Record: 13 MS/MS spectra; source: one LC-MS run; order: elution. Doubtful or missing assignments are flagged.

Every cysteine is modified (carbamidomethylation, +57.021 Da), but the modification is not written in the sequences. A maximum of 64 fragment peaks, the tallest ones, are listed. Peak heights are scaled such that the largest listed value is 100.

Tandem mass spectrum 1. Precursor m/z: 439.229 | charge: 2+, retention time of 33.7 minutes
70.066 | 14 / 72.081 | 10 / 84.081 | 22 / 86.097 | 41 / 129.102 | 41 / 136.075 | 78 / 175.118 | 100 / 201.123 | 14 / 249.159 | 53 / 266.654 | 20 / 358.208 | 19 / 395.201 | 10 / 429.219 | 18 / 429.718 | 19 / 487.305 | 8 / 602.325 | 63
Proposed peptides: unassigned
Precursor neutral mass: 876.443 Da

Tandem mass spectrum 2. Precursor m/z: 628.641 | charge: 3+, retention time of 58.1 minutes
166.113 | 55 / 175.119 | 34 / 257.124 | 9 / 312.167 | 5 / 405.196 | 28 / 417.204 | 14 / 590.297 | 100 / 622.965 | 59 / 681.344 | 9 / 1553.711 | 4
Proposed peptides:
1. DGGHRPNVIEGEYERR - strong, 90%
Formula: C78H122N28O27; Calculated mass: 1882.9034 Da; Explained intensity: 97%; Precursor neutral mass: 1882.901 Da; Stretches of unproven order: G2-R5, P6-V8, I9-E10, G11-E12, Y13-E14
Peak identities: {"y15+++": 590.297, "p-NH3+++": 622.965, "y2++": 166.113, "y1+": 175.119, "y6++": 405.196, "b8++": 417.204, "y11++": 681.344, "y4++": 312.167, "b14+": 1553.711}

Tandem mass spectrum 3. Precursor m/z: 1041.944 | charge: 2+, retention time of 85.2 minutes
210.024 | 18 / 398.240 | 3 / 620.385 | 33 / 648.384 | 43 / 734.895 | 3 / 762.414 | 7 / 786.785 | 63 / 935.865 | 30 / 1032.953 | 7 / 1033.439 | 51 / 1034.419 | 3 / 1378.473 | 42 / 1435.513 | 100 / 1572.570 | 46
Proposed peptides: no confident match
Precursor neutral mass: 2081.873 Da

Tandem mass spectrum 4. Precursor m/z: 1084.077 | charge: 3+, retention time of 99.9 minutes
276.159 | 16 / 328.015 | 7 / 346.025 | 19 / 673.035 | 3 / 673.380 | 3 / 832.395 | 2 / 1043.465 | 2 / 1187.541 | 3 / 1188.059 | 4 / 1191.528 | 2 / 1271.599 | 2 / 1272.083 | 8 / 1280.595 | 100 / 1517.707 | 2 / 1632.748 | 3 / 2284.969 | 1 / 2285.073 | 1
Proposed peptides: no peptide assigned
Precursor neutral mass: 3249.209 Da

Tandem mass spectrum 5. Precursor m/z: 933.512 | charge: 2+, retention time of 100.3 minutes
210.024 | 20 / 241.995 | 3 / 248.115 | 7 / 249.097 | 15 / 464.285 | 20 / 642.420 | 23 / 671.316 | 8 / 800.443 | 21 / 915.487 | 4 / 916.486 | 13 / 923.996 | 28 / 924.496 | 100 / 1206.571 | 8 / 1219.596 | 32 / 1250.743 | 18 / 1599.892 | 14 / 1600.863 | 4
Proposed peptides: none found
Precursor neutral mass: 1865.009 Da

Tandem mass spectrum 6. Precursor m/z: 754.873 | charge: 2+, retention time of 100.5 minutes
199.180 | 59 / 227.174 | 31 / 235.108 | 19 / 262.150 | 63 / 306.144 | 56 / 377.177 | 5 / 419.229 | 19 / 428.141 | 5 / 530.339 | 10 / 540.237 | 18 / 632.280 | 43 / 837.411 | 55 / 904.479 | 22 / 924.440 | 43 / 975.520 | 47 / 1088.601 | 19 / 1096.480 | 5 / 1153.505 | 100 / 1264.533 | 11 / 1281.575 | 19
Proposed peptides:
1. ILQGGDSPSLYDSR isolated at M+1 - strong, 90%
Formula: C64H102N18O24; Calculated mass: 1506.7314 Da; Explained intensity: 70%; Precursor neutral mass: 1507.731 Da (M+1 peak); Stretches of unproven order: G5-D6, P8-L10, S13-R14
Peak identities: {"y11+": 1153.505, "y2+": 262.150, "a2+": 199.180, "y7+": 837.411, "y8+": 924.440, "y12-H2O++": 632.280, "b2+": 227.174, "y12+": 1281.575, "y4+": 540.237, "y12-NH3+": 1264.533, "y10+": 1096.480, "y3+": 377.177}
Looks chimeric with: AYALLATSADKGAVR/2 at m/z 753.92, with b2+ 235.108, b3+ 306.144, b4+ 419.229, y5+ 530.339, y9+ 904.479, y10+ 975.520, y11+ 1088.601

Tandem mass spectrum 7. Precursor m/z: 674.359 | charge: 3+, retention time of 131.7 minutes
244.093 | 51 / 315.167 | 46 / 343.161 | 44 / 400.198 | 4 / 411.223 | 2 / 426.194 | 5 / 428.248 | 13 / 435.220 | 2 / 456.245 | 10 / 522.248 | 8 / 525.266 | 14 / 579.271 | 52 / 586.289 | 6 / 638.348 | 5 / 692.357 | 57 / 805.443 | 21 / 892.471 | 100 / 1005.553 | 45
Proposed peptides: unknown
Precursor neutral mass: 2020.055 Da

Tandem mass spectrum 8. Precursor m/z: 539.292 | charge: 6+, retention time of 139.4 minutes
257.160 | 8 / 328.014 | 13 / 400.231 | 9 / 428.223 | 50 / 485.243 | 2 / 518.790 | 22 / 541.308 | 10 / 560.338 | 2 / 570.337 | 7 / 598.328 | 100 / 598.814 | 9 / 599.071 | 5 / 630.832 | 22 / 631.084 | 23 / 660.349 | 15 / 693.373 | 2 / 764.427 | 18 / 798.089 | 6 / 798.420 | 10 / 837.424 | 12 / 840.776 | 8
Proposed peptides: no confident match
Precursor neutral mass: 3229.708 Da

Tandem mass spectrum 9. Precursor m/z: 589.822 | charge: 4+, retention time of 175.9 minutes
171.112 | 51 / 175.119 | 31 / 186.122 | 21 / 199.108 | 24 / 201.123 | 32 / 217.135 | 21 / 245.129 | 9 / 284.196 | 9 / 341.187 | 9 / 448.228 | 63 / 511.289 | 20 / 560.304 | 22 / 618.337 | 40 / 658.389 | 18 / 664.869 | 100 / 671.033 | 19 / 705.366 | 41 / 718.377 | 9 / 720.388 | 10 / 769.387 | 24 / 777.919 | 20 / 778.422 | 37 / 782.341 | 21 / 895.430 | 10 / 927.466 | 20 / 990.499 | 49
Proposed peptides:
1. TPFTGIGKPEPLKGDLSGLWSR - strong, 90%
Formula: C108H170N28O31; Calculated mass: 2355.2587 Da; Explained intensity: 78%; Precursor neutral mass: 2355.259 Da; Stretches of unproven order: T1-P2, T4-K8, P9-E10, P11-K13, G14-L16, G18-L19, W20-S21
Peak identities: {"y12++": 664.869, "y3+": 448.228, "a2+": 171.112, "y9+": 990.499, "y6+": 705.366, "y5+": 618.337, "y14++ isotope": 778.422, "internal LS": 201.123, "y1+": 175.119, "b2+": 199.108, "internal GK": 186.122, "internal PLKGD": 511.289, "y14++": 777.919, "y19+++": 671.033, "y13-H2O++": 720.388, "y2-NH3+": 245.129}

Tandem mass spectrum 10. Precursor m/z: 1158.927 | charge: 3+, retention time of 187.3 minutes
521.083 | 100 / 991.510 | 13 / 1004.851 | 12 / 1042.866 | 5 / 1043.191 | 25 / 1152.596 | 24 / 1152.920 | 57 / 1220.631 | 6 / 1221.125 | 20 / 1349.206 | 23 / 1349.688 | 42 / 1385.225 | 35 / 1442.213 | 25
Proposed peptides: no confident match
Precursor neutral mass: 3473.759 Da

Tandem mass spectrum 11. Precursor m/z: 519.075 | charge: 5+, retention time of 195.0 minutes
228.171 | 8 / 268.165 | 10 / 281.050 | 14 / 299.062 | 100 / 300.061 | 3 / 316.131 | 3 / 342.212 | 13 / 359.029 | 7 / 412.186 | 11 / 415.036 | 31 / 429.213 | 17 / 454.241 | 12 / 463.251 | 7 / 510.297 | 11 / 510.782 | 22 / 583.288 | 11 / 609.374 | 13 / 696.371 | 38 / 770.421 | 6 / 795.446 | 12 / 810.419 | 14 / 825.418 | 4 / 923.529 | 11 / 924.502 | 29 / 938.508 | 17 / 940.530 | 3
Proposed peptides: none found
Precursor neutral mass: 2590.339 Da

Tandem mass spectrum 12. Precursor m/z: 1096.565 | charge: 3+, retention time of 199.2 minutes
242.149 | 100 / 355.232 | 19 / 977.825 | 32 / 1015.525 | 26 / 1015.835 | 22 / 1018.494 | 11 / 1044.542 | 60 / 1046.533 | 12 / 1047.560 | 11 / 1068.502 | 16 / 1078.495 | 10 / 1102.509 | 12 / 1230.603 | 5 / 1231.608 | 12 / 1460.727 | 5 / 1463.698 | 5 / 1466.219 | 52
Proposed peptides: no reliable match
Precursor neutral mass: 3286.673 Da

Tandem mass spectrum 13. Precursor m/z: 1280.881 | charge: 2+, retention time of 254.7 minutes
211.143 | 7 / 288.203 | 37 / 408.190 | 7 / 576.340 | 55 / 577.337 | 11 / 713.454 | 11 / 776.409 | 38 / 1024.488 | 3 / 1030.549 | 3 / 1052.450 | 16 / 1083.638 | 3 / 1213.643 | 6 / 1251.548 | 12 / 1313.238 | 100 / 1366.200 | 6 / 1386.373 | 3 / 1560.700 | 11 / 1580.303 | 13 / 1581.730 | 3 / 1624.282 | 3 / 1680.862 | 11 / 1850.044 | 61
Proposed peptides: not identified
Precursor neutral mass: 2559.747 Da

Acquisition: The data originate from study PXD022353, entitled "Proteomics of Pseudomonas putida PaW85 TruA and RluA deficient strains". In terms of species, the sample is from Pseudomonas putida KT2440. Conditions of this sample: strain: PaW85 (KT2440 isogenic); material: whole cells; genotype: truA deletion; medium: M9 glucose + casamino acids; time: mid-log phase. The proteins underwent trypsin digestion. MS/MS acquired on LTQ Orbitrap XL.